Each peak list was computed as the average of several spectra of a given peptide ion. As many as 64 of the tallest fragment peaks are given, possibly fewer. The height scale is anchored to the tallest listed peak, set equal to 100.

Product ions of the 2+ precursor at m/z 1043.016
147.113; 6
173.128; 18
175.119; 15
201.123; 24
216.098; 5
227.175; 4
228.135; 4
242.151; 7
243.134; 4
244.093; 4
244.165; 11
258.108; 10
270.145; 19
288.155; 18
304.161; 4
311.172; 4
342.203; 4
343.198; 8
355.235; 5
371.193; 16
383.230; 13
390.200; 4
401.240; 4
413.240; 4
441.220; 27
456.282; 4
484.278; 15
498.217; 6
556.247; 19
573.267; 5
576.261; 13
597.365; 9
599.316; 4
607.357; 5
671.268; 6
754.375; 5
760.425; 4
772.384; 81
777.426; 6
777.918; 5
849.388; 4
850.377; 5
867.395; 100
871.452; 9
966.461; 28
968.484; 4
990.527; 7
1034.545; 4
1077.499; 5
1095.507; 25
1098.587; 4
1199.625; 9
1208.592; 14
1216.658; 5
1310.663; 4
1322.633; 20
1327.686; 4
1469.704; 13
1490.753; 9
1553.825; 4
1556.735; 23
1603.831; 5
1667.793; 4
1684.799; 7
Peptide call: SLSLQSFNLEVPVDDHER
Certainty: firm, 99%
PTMs: none | Elemental formula: C90H141N25O32 | Calculated monoisotopic mass: 2084.0174 Da | Matched intensity: 59% | Bond coverage: 15 of 17 | From protein: Phosphate acetyltransferase (pta, P0A9M8) | Residues: 340-357 | Species: Escherichia coli
Explained peaks:
147.113; 6 (?)
173.128; 18 (a2)
175.119; 15 (y1)
201.123; 24 (b2)
216.098; 5 (internal QS)
227.175; 4 (?)
228.135; 4 (internal NL)
242.151; 7 (internal LQ)
243.134; 4 (internal LE)
244.093; 4 (?)
244.165; 11 (?)
258.108; 10 (?)
270.145; 19 (b3-18)
288.155; 18 (b3)
304.161; 4 (y2)
311.172; 4 (?)
342.203; 4 (internal LEV)
343.198; 8 (?)
355.235; 5 (?)
371.193; 16 (?)
383.230; 13 (b4-18)
390.200; 4 (?)
401.240; 4 (b4)
413.240; 4 (?)
441.220; 27 (y3)
456.282; 4 (?)
484.278; 15 (?)
498.217; 6 (?)
556.247; 19 (y4)
573.267; 5 (?)
576.261; 13 (?)
597.365; 9 (?)
599.316; 4 (?)
607.357; 5 (?)
671.268; 6 (y5)
754.375; 5 (?)
760.425; 4 (?)
772.384; 81 (?)
777.426; 6 (?)
777.918; 5 (?)
849.388; 4 (y7-18)
850.377; 5 (y7-17)
867.395; 100 (y7)
871.452; 9 (?)
966.461; 28 (y8)
968.484; 4 (?)
990.527; 7 (b9)
1034.545; 4 (?)
1077.499; 5 (y9-18)
1095.507; 25 (y9)
1098.587; 4 (?)
1199.625; 9 (?)
1208.592; 14 (y10)
1216.658; 5 (?)
1310.663; 4 (?)
1322.633; 20 (y11)
1327.686; 4 (?)
1469.704; 13 (y12)
1490.753; 9 (?)
1553.825; 4 (?)
1556.735; 23 (y13)
1603.831; 5 (?)
1667.793; 4 (?)
1684.799; 7 (y14)

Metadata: Species sampled: Escherichia coli. The experiment used HCD for fragmentation.